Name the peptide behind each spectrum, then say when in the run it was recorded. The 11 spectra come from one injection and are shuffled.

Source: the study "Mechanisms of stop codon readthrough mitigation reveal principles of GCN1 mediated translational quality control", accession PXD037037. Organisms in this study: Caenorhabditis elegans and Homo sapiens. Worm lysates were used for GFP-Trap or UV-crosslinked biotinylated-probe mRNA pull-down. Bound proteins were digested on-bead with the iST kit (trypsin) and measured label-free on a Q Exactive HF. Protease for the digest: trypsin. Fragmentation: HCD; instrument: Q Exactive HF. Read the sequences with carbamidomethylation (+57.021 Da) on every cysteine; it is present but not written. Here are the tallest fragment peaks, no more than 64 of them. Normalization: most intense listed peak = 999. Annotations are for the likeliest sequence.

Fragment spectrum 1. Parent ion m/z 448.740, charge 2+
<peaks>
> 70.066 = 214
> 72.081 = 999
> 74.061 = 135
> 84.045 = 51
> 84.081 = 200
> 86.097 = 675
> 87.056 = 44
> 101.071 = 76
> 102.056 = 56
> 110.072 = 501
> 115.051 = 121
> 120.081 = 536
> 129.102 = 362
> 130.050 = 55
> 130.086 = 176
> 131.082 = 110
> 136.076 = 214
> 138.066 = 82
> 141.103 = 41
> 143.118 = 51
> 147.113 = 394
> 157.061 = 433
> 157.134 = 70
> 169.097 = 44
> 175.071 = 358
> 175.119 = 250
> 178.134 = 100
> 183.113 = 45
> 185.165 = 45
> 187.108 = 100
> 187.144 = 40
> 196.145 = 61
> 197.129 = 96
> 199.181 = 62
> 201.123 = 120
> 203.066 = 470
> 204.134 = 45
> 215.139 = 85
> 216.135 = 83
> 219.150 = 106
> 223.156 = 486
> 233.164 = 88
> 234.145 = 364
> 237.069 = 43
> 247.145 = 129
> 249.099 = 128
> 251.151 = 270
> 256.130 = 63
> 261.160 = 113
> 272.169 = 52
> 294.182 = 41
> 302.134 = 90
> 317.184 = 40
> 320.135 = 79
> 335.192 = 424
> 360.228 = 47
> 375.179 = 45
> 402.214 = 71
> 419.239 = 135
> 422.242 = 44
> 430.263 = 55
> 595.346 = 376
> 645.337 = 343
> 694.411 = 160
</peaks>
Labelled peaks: 72.081: Imm-V, 86.097: Imm-L/I, 120.081: Imm-F, 203.066: b2, 335.192: y3, 147.113: y1, 595.346: y5, 234.145: y2, 129.102: y1-H2O, 175.071: a2, 84.081: Imm-K-NH3, 130.086: y1-NH3, 694.411: y6, 74.061: Imm-T, 247.145: internal-VF, 261.160: internal-FL, 219.150: internal-VF-CO, 197.129: internal-LT-H2O, 302.134: b3, 233.164: internal-FL-CO, 215.139: internal-LT, 216.135: y2-H2O, 430.263: y4-H2O, 360.228: internal-VFL, 317.184: y3-H2O, 187.144: internal-LT-CO
ID: SDVFLTSK
Confidence: 0.98
Alternative assignments: none
tR = 55.0 min

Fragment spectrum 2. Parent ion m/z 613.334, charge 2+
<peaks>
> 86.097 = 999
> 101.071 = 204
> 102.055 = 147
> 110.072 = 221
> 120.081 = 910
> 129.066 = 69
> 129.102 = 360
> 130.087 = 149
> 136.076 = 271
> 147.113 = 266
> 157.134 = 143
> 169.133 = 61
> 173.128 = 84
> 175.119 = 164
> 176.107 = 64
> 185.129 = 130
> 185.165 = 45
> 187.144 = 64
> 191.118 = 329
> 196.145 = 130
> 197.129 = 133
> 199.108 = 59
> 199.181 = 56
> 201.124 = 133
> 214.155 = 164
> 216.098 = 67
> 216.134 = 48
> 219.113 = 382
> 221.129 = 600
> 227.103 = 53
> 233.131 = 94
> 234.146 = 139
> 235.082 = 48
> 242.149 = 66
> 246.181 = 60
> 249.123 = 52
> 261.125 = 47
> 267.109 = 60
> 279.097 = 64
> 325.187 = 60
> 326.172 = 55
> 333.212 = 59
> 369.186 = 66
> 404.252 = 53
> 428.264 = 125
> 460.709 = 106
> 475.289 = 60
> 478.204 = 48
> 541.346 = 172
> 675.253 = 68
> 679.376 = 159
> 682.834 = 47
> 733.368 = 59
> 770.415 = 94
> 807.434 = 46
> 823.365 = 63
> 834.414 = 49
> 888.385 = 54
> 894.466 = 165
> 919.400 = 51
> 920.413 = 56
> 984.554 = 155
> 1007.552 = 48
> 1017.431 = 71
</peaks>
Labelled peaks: 86.097: Imm-L/I, 120.081: Imm-F, 219.113: b2, 129.102: y1-H2O, 191.118: a2, 147.113: y1, 101.071: Imm-Q, 894.466: y9, 679.376: y7, 130.087: y1-NH3, 157.134: internal-AL-CO, 201.124: internal-LS, 185.129: internal-AL, 173.128: internal-LS-CO, 216.098: internal-SQ, 475.289: y5, 246.181: y2, 733.368: b7-H2O, 333.212: y3, 404.252: y4, 1007.552: y10, 807.434: y8
ID: FALSQGFAASVK
Confidence: 0.99
Alternative assignments: none
tR = 107.2 min

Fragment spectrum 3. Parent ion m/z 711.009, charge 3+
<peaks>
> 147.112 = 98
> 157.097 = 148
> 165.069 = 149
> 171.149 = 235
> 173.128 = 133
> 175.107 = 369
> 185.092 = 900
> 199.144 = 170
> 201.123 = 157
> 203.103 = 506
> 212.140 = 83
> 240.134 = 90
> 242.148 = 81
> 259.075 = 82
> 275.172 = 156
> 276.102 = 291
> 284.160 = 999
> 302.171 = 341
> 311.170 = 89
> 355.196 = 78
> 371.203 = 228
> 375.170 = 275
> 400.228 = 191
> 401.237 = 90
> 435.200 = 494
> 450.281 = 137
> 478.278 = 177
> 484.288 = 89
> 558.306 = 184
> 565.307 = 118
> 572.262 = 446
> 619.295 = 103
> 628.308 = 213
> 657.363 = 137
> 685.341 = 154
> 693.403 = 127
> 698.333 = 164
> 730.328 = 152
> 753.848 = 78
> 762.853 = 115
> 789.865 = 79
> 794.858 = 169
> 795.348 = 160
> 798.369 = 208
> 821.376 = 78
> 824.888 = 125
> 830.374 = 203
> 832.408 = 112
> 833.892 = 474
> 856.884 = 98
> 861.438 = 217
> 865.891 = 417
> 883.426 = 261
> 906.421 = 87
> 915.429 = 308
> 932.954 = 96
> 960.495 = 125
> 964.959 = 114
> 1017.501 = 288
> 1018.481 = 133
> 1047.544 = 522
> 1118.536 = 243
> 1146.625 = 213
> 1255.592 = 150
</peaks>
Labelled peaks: 284.160: b3-H2O, 185.092: b2-H2O, 203.103: b2, 435.200: y4, 833.892: y16-CH4SO++, 572.262: y5, 865.891: y16++, 175.107: a2, 302.171: b3, 915.429: y17++, 1017.501: y9, 883.426: y17-CH4SO++, 1118.536: y10, 171.149: internal-VV-CO, 628.308: y11++, 798.369: y15-CH4SO++, 830.374: y15++, 199.144: internal-VV, 794.858: y14++, 698.333: y13-CH4SO++, 201.123: y2-NH3, 275.172: y3, 685.341: y6, 730.328: y13++, 1255.592: y11, 762.853: y14-CH4SO++, 964.959: y18++, 832.408: y7, 619.295: y11-H2O++, 856.884: y16-H2O++, 147.112: y1, 932.954: y18-CH4SO++, 401.237: b4, 906.421: y17-H2O++, 242.148: internal-VAA, 821.376: y15-H2O++
ID: TTVVAAEGM(ox)HTGQFIHCGAK
Confidence: 0.99
Alternative assignments: none
tR = 59.1 min

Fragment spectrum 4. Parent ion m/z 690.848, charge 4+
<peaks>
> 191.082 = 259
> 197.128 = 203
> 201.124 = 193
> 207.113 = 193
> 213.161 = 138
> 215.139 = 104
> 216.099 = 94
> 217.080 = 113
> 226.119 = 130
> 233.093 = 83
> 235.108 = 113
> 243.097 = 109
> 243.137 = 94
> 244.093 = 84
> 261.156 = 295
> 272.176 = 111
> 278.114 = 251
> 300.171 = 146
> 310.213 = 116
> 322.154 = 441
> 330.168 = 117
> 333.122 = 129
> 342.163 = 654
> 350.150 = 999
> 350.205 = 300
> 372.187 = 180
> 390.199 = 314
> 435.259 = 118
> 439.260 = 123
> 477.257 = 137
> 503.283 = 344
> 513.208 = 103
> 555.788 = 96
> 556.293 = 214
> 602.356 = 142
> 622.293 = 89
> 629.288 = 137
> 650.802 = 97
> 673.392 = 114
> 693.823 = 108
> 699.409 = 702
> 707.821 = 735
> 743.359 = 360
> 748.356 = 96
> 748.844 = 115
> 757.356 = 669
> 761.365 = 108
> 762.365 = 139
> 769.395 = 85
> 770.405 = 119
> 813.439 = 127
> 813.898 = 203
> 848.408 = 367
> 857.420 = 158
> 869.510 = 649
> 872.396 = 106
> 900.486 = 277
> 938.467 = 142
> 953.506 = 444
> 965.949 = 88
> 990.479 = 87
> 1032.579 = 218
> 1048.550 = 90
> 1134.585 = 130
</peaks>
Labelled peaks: 707.821: b14++, 699.409: y6, 757.356: b15++, 848.408: b17-H2O++, 503.283: y4, 390.199: y3, 350.205: y6++, 261.156: y2, 900.486: y8, 197.128: internal-PV, 813.898: b16++, 201.124: internal-IS, 207.113: internal-SF-CO, 372.187: b3, 857.420: b17++, 602.356: y5, 213.161: internal-VI, 629.288: b6, 226.119: b2-NH3, 1134.585: y10, 813.439: y7, 310.213: internal-PVL, 748.844: b15-NH3++, 235.108: internal-SF, 872.396: b9, 650.802: b13++, 748.356: b15-H2O++, 216.099: internal-NE-CO, 243.137: y4-H2O++, 622.293: b12++, 965.949: b19-NH3++, 244.093: internal-NE
ID: KNEAADGSVSFHGNVISFSNPVLENK
Confidence: 0.99
Alternative assignments: none
tR = 119.8 min

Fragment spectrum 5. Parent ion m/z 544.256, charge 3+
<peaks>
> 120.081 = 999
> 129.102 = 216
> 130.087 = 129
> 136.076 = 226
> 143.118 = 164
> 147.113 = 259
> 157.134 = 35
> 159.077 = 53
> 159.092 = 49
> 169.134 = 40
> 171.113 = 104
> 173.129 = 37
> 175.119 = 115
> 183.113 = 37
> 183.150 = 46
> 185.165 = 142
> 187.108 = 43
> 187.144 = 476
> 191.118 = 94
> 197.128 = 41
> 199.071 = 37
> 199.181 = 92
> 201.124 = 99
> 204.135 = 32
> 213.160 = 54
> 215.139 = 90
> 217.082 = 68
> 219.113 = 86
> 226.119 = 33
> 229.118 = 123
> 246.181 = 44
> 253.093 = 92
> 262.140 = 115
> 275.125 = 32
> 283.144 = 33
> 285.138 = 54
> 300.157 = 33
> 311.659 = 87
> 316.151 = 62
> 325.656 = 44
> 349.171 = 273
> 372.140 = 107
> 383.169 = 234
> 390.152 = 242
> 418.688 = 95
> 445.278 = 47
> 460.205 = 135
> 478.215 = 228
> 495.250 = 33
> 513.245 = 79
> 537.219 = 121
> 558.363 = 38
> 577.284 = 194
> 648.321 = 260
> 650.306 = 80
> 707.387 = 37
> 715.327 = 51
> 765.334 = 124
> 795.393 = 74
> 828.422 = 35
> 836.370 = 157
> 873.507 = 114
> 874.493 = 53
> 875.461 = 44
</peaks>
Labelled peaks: 120.081: Imm-F, 349.171: y3, 648.321: y6, 147.113: y1, 390.152: b3, 383.169: b6++, 478.215: y4, 129.102: y1-H2O, 577.284: y5, 143.118: internal-AV-CO, 836.370: b7, 460.205: y4-H2O, 130.087: y1-NH3, 765.334: b6, 229.118: internal-LD, 537.219: b4, 262.140: y2, 372.140: b3-H2O, 171.113: internal-AV, 201.124: internal-LD-CO, 418.688: b7++, 191.118: internal-AF-CO, 253.093: b2, 219.113: internal-AF, 650.306: b5, 513.245: internal-HFLD, 795.393: y7, 217.082: internal-ES, 316.151: y6-NH3++, 325.656: b5++, 199.071: internal-ES-H2O, 300.157: internal-LDA, 275.125: internal-HH
ID: DHHFLDAFAVESDK
Confidence: 0.99
Alternative assignments: none
tR = 98.8 min

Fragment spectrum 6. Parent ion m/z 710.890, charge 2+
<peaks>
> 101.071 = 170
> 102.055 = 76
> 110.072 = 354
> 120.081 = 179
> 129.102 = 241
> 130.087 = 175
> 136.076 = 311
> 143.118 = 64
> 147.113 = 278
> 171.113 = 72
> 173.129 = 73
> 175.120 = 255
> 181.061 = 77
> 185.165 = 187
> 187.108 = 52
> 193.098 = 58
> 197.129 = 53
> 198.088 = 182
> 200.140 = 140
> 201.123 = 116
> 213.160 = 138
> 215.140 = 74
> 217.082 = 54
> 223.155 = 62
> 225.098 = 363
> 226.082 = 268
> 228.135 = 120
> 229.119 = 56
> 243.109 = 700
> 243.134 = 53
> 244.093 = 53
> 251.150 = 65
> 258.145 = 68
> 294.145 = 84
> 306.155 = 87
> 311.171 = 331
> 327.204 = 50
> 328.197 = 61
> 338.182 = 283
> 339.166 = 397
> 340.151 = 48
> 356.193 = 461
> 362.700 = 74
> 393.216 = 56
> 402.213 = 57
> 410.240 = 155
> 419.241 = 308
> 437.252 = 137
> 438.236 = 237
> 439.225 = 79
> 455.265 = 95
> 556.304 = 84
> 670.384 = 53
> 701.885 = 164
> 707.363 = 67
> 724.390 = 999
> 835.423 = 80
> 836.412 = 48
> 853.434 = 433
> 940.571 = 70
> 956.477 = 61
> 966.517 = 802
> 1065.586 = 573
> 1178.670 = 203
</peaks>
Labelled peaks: 724.390: y6, 966.517: y8, 243.109: b2, 1065.586: y9, 356.193: b3, 853.434: y7, 339.166: b3-NH3, 225.098: b2-H2O, 110.072: Imm-H, 419.241: y3, 338.182: b3-H2O, 226.082: b2-NH3, 175.120: y1, 438.236: b4-NH3, 1178.670: y10, 185.165: internal-IV-CO, 120.081: Imm-F, 101.071: a1, 701.885: parent-H2O++, 200.140: internal-NI-CO, 213.160: internal-IV, 437.252: b4-H2O, 228.135: internal-NI, 455.265: b4, 306.155: internal-PAH, 556.304: y4, 835.423: y7-H2O, 102.055: Imm-E, 215.140: internal-IE-CO, 362.700: y6++, 707.363: y6-NH3, 328.197: a3, 402.213: y3-NH3, 243.134: internal-IE, 327.204: internal-NIV, 836.412: y7-NH3
ID: QNIVIEPAHPFR
Confidence: 0.99
Alternative assignments: none
tR = 83.6 min

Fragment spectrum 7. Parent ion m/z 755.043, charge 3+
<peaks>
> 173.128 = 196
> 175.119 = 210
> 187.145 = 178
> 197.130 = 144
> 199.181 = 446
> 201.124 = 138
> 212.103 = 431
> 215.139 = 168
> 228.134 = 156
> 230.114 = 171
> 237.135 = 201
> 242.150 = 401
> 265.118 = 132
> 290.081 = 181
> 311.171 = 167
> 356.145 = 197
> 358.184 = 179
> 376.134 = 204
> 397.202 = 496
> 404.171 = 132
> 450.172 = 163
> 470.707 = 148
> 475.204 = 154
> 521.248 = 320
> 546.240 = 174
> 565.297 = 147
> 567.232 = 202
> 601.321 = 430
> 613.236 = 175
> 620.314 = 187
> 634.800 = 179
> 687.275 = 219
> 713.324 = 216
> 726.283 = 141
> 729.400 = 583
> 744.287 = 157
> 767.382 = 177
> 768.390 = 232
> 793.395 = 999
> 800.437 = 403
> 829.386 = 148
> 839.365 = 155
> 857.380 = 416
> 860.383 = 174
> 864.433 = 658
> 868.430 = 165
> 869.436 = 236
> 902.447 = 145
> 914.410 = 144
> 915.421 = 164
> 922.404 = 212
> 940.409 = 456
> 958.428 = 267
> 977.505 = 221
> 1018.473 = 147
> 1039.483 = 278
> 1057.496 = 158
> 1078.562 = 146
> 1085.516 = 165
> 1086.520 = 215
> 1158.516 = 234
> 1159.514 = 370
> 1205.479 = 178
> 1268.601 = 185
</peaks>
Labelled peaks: 793.395: y7, 864.433: y8, 729.400: y7-CH4SO, 397.202: y7++, 940.409: b8-H2O, 857.380: b7, 800.437: y8-CH4SO, 1039.483: b9-H2O, 958.428: b8, 977.505: y9, 687.275: b5, 376.134: internal-PMM(ox), 1268.601: b11-H2O, 634.800: b11-H2O++, 546.240: internal-PMM(ox)VA, 1057.496: b9, 744.287: b6, 839.365: b7-H2O, 475.204: internal-PMM(ox)V, 829.386: a7, 470.707: b8-H2O++, 565.297: y5, 1078.562: y10, 726.283: b6-H2O, 201.124: y4-NH3++, 265.118: a2
ID: EYEHQGITVQTIAPMM(ox)VATK
Confidence: 0.85
Alternative assignments: EYEHQGITVQTIAPM(ox)MVATK (0.15)
The site of the modification is ambiguous.
tR = 107.4 min

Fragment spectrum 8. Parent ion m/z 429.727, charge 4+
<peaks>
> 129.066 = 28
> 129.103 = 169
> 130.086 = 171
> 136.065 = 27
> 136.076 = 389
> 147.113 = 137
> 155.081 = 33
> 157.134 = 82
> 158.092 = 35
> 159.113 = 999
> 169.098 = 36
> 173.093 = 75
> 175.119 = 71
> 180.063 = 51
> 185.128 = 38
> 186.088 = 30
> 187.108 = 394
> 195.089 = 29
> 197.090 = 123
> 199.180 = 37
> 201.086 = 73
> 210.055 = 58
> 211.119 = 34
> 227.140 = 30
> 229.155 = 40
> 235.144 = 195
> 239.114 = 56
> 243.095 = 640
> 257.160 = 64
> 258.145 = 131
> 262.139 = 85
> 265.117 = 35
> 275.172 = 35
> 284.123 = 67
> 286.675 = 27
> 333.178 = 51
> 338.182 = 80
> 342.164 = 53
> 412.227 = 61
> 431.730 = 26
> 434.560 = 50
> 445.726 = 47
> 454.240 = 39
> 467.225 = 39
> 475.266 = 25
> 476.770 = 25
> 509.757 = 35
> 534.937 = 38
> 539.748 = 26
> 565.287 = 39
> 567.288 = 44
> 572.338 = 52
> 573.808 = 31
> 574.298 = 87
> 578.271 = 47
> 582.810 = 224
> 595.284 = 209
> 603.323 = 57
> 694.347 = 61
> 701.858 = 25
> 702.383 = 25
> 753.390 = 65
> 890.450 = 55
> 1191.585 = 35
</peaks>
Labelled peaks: 582.810: y10++, 130.086: y1-NH3, 129.103: y1-H2O, 147.113: y1, 258.145: y2-NH3, 574.298: y10-NH3++, 157.134: a2, 257.160: y2-H2O, 412.227: y3, 434.560: y11+++, 534.937: y14+++, 185.128: b2, 275.172: y2, 1191.585: b11, 573.808: y10-H2O++, 701.858: y12++, 476.770: y8++
ID: LAETHPDRAEAIHQK
Confidence: 0.99
Alternative assignments: none
tR = 21.1 min

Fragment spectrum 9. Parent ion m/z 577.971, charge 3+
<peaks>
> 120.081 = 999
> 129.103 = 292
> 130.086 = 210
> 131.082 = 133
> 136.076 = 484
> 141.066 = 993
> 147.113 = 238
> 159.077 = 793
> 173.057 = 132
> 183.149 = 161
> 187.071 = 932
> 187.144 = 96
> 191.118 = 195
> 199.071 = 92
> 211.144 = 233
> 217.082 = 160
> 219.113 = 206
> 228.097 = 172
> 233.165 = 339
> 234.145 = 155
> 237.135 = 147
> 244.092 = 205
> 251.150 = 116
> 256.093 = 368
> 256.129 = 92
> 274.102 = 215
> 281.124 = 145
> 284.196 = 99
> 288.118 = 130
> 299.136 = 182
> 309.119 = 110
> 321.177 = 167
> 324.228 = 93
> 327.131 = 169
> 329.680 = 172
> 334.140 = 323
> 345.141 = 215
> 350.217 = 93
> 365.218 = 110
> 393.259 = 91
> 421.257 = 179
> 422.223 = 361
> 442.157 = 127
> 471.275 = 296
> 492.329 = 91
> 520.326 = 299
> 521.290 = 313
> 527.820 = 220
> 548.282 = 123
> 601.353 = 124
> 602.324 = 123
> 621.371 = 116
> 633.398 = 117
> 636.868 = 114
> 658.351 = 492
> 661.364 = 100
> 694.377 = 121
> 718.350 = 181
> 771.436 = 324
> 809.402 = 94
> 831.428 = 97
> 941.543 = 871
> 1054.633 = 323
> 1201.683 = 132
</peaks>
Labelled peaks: 120.081: Imm-F, 187.071: b2, 941.543: y9, 159.077: a2, 658.351: y6, 256.093: internal-DGT-H2O, 422.223: y4, 771.436: y7, 1054.633: y10, 334.140: internal-DAF, 521.290: y5, 471.275: y9++, 129.103: y1-H2O, 147.113: y1, 527.820: y10++, 274.102: internal-DGT, 345.141: b4, 130.086: y1-NH3, 219.113: internal-AF, 244.092: b3, 191.118: internal-AF-CO, 421.257: internal-GLLH, 329.680: y6++, 327.131: b4-H2O, 321.177: y3, 217.082: internal-TD, 234.145: y2, 237.135: internal-HV, 1201.683: y11, 173.057: internal-DG, 288.118: internal-TDA, 442.157: b5-H2O, 601.353: y11++, 694.377: y13++, 251.150: internal-LH, 636.868: y12++, 284.196: internal-IGL, 350.217: internal-LHV, 199.071: internal-TD-H2O
ID: ADGTDAFIGLLHVTSSK
Confidence: 0.99
Alternative assignments: none
tR = 139.9 min

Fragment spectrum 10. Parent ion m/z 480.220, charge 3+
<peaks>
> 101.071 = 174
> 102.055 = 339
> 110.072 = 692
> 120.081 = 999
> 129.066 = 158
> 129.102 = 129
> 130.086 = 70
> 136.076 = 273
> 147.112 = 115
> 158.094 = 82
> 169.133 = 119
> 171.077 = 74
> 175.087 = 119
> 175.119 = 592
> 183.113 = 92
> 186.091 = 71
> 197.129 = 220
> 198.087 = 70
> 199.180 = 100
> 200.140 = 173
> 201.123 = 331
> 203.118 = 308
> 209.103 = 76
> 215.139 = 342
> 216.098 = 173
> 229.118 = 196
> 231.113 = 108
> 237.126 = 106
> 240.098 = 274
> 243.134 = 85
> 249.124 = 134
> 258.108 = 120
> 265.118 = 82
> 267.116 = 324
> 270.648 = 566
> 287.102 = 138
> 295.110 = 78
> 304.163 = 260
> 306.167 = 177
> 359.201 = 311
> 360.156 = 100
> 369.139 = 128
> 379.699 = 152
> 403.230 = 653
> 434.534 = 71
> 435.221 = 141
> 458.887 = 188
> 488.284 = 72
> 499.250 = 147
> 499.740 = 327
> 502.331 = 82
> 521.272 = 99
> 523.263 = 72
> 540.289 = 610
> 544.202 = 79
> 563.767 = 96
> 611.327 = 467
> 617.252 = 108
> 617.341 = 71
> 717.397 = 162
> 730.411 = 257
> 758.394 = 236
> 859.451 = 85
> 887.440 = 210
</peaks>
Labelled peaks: 120.081: Imm-F, 110.072: Imm-H, 403.230: y3, 540.289: y4, 175.119: y1, 270.648: y4++, 611.327: y5, 102.055: Imm-E, 201.123: internal-VE-CO, 499.740: y8-NH3++, 267.116: a2, 240.098: internal-EQ-H2O, 304.163: y2, 758.394: y6, 887.440: y7, 229.118: internal-VE, 458.887: parent-CH4SO+++, 306.167: y5++, 101.071: Imm-Q, 379.699: y6++, 499.250: y8-H2O++, 435.221: y7-H2O++, 258.108: internal-EQ, 231.113: b2-CH4SO, 617.252: b5-CH4SO, 360.156: b3-CH4SO, 563.767: y9-H2O++, 158.094: y1-NH3, 295.110: b2, 209.103: internal-AH, 523.263: y4-NH3
ID: M(ox)FEQEFAHVER
Confidence: 0.99
Alternative assignments: none
tR = 66.9 min

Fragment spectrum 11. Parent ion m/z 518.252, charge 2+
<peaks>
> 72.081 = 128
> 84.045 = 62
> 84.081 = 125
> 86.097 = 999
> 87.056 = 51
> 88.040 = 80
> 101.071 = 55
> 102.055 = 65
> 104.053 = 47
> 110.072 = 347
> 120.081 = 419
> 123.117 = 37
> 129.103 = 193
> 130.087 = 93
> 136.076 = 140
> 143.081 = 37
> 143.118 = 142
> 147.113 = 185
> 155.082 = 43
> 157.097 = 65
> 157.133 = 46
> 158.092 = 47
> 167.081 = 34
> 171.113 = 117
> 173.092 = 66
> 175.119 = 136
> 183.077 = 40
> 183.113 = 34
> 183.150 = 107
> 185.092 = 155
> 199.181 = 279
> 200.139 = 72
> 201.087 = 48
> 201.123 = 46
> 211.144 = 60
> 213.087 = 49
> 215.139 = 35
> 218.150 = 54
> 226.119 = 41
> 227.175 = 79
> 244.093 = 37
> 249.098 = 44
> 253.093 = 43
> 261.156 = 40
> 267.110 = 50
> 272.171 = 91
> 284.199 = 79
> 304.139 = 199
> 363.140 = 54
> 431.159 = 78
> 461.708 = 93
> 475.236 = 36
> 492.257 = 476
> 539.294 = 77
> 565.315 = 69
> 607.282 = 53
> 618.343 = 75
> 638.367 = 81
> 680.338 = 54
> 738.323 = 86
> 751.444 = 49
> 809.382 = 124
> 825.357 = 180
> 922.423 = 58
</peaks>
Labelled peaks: 86.097: Imm-L/I, 492.257: y4, 825.357: y7, 136.076: Imm-Y, 175.119: y1, 183.150: a2, 461.708: y8++, 738.323: y6, 88.040: Imm-D, 431.159: internal-PSMD, 211.144: b2, 607.282: y5, 104.053: Imm-M, 158.092: y1-NH3
ID: LPSMDPYGR
Confidence: 0.99
Alternative assignments: none
tR = 73.2 min